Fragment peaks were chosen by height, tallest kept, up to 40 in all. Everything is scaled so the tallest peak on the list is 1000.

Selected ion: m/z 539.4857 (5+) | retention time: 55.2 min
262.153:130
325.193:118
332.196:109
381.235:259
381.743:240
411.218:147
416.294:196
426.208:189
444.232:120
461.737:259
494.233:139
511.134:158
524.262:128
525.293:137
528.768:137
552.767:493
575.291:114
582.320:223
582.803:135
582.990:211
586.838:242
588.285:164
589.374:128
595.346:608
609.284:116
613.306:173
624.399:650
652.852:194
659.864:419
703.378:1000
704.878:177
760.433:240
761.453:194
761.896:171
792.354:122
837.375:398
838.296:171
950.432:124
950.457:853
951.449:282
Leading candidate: [+57.0215]-AVEHLDDLPGALSELSDLHAHKLR
Est. probability: 0.55
Lower-ranked matches: AVEH[+57.0215]LDDLPGALSELSDLHAHKLR (confidence 0.10); something unlisted (confidence 0.35)
Precursor neutral mass: 2692.392 Da
Interpreted peaks, assuming the first: 381.235 y6 2+, 416.294 y3, 494.233 b4, 524.262 b9 2+, 552.767 b10 2+, 586.838 y10-NH3 2+, 588.285 b11 2+, 595.346 y10 2+, 624.399 y5, 659.864 y11 2+, 703.378 y12 2+, 761.453 y6, 837.375 b7, 950.457 b8

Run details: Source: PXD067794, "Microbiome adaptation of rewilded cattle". Organism(s): Bos taurus. Sample conditions: material: feces; setting: rewilded free-ranging herd, forest and coastal foraging; extract: microbial cell protein, in-gel tryptic digest. The sample was digested using trypsin. Mass spectrometer used: timsTOF Pro.